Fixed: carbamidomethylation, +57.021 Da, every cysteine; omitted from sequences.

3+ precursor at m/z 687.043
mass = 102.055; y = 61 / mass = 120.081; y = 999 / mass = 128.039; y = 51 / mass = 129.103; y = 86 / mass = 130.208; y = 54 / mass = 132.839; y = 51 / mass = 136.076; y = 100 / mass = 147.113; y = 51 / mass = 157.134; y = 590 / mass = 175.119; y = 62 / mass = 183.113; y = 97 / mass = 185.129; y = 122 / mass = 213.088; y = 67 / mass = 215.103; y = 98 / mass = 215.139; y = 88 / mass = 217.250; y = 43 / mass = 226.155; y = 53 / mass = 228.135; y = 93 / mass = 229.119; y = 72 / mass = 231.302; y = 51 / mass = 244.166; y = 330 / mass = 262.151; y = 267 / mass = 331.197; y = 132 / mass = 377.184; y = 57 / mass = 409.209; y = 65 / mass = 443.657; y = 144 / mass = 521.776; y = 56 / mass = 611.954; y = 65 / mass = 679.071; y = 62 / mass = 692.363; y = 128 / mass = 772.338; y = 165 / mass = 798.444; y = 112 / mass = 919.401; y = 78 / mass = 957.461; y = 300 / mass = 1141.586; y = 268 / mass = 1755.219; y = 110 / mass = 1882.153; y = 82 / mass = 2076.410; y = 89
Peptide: AISLREQVEDIIDVFSPK (90%)
Chemical formula: C92H151N23O30
Calculated mass: 2058.0997 Da
Share of listed intensity explained: 59%
Bond coverage: 7 of 17
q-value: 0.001
From protein: NAD-dependent epimerase/dehydratase domain-containing protein (TPHV1_10084, A0A0B7GUQ1)
Position in protein: 253-270
Precursor neutral mass: 2058.107 Da
Residues the ladder does not order: A1-I2, S3-Q7, V8-D10, D13-F15
Explained peaks: imm. E 102.055 | imm. F 120.081 | y_1-H2O 129.103 | y_1 147.113 | a_2 157.134 | b_2 185.129 | int(DV) 215.103 | y_2-H2O 226.155 | int(QV) 228.135 | int(VE) 229.119 | y_2 244.166 | y_3 331.197 | y_6 692.363 | b_7 798.444 | b_10 1141.586

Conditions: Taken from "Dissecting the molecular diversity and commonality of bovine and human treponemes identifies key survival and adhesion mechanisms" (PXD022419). The sample: material: cell pellet. Proteins were subjected to digestion with trypsin. The mass spectrometer was Q Exactive.